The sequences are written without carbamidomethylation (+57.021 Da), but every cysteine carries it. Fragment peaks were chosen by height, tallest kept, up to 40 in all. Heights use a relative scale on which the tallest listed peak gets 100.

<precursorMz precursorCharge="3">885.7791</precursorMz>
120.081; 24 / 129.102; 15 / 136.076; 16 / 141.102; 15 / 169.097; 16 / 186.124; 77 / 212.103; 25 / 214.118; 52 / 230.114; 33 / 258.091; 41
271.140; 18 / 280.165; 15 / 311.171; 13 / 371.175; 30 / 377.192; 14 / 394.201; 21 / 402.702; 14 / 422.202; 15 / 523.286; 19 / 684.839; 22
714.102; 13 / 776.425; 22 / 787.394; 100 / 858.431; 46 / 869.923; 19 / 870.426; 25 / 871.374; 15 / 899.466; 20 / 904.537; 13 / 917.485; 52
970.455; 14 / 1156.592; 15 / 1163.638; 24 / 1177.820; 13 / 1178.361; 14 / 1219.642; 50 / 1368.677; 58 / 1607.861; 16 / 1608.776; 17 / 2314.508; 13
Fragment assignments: 787.394 = y8, 1368.677 = y14, 917.485 = b9, 858.431 = y9, 371.175 = internal LPC, 870.426 = y17^2 iso1, 684.839 = y14^2, 394.201 = y8^2, 523.286 = internal PPNTL, 869.923 = y17^2, 1156.592 = y12, 129.102 = y1-H2O, 402.702 = b8^2, 377.192 = b4-H2O
Best candidate: GHSLPPNTLPCLPDGLQAPSGGENVK
Posterior probability: 0.60
Lower-ranked matches: nothing close
Measured neutral mass: 2654.315 Da

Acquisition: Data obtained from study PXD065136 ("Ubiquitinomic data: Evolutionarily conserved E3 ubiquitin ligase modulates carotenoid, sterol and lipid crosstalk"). Organism(s): Phaffia rhodozyma. enzyme=trypsin. The spectra come from Q Exactive HF-X, and fragmentation was by HCD.